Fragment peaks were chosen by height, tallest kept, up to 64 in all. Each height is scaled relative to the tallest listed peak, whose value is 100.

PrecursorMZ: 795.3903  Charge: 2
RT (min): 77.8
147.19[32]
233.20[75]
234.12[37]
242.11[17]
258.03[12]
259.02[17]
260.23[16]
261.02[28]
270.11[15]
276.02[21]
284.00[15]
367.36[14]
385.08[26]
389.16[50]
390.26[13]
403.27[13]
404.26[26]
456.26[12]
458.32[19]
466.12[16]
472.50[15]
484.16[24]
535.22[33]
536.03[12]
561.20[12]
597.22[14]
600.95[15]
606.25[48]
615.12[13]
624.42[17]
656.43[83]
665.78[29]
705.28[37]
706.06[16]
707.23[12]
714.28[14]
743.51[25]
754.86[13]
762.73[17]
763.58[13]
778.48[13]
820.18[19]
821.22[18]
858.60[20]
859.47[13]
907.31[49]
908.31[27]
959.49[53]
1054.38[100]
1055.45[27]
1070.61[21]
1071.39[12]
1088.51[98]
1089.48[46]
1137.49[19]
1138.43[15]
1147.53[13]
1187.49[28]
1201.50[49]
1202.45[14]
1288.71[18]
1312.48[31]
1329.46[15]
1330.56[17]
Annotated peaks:
- 147.19: y1 +K
- 234.12: y2 +S
- 404.26: y4 +GI
- 535.22: y5 +M
- 606.25: y6 +A
- 705.28: y7 +V
- 907.31: y9 +SD
- 1054.38: y10 +F
- 1201.50: y11 +M[Oxidation]
- 1329.46: y12 +Q
- 261.02: b2 +FI
- 389.16: b3 +Q
- 1312.48: y12-NH3
- 656.43: y12-H2O++
- 233.20: a2
- 390.26: b3 M+1
- 536.03: y5 M+1
- 908.31: y9 M+1
- 1202.45: y11 M+1
Plausible peptides:
1. FIQM[Oxidation]FSDVAMGISK [high]
Formula: C71H112N16O21S2; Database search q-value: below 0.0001; Protein's organism: Filifactor alocis; Observed mass: 1588.766 Da; Stretches of unproven order: F1-I2, S6-D7, G11-I12

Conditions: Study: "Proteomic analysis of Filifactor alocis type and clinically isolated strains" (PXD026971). Source organism: Filifactor alocis. Enzyme used for proteolysis: trypsin. The mass spectrometer used was Orbitrap Fusion, with HCD as the fragmentation method. Low-resolution MS/MS; allow 0.5 m/z on fragment masses.